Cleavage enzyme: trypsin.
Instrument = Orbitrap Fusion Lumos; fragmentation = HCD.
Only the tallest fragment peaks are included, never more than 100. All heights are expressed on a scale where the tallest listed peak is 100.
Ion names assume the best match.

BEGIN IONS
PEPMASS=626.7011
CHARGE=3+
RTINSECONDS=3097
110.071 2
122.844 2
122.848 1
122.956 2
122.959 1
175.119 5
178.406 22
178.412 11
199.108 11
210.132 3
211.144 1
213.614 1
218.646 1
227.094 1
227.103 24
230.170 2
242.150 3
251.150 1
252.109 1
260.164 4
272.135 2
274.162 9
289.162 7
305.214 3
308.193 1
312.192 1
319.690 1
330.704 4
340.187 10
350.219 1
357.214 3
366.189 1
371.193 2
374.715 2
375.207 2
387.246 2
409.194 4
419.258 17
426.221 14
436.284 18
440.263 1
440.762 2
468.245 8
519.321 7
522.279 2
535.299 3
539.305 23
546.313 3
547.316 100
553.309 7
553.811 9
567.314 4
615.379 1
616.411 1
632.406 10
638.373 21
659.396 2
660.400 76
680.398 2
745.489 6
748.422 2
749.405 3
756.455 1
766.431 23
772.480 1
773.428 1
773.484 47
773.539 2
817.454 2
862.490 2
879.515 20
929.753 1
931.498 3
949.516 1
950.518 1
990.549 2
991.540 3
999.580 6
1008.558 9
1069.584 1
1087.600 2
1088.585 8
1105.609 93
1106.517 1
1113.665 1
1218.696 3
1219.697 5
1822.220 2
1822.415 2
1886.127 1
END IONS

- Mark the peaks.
  175.119,y1
289.162,y2
426.221,y3
213.614,y3^2
539.305,y4
638.373,y5
319.690,y5^2
766.431,y6
879.515,y7
440.263,y7^2
1008.558,y8
1105.609,y9
553.309,y9^2
1218.696,y10
419.258,b1
547.316,b2
660.400,b3
773.484,b4
999.580,b6
272.135,y2-NH3
409.194,y3-NH3
522.279,y4-NH3
749.405,y6-NH3
375.207,y6-NH3^2
862.490,y7-NH3
990.549,y8-H2O
991.540,y8-NH3
1087.600,y9-H2O
1088.585,y9-NH3
756.455,b4-NH3
519.321,a2
632.406,a3
745.489,a4
199.108,internal PE-CO
211.144,internal LP
227.103,internal PE
242.150,internal QL
251.150,internal IH
252.109,internal HN
340.187,internal LPE
350.219,internal VIH
371.193,internal ELQ
468.245,internal PELQ
567.314,internal PELQV
680.398,internal PELQVI
110.071,imm H
305.214,tag ion
553.811,y9^2 13C

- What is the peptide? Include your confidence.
  1) [TMTpro]-NQLLPELQVIHNR, probability 99%

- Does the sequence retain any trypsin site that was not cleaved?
  There are none.

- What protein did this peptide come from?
  Importin-11 (IPO11, Q9UI26), residues 476 to 488.